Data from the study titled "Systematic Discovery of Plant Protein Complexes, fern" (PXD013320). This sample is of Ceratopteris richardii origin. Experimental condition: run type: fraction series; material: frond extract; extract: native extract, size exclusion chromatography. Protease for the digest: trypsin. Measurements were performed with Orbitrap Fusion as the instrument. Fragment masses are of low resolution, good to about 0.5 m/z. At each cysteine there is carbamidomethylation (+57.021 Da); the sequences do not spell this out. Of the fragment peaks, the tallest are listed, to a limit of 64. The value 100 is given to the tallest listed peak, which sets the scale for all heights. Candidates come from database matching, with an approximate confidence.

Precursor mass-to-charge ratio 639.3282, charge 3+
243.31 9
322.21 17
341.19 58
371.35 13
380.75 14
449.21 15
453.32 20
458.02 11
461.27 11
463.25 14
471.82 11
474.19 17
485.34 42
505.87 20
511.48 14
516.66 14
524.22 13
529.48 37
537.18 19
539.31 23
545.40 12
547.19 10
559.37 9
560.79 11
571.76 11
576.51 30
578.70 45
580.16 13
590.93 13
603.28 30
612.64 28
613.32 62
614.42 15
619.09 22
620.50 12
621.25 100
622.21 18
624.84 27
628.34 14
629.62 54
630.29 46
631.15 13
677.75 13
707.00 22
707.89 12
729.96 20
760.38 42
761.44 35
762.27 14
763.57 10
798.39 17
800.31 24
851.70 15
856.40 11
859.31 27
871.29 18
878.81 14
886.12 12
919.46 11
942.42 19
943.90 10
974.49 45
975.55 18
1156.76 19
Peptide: LEKPNFNVDVFQYFR
Reliability: very high
Precursor error: -0.0 ppm
Share of listed intensity explained: 31%
Bond coverage: 7 of 14
Measured neutral mass: 1914.963 Da
Stretches of unproven order: L1-K3, P4-V8, F14-R15
Fragment annotation: 243.31 (y3(2+) or b2) | 322.21 (y2) | 371.35 (b3) | 380.75 (y5(2+)) | 471.82 (b8(2+)) | 485.34 (y3) | 529.48 (b9(2+)) | 578.70 (b10(2+)) | 613.32 (y4) | 614.42 (y4 13C) | 760.38 (y5) | 798.39 (b13(2+)) | 859.31 (y6) | 942.42 (b8) | 974.49 (y7) | 975.55 (y7 13C)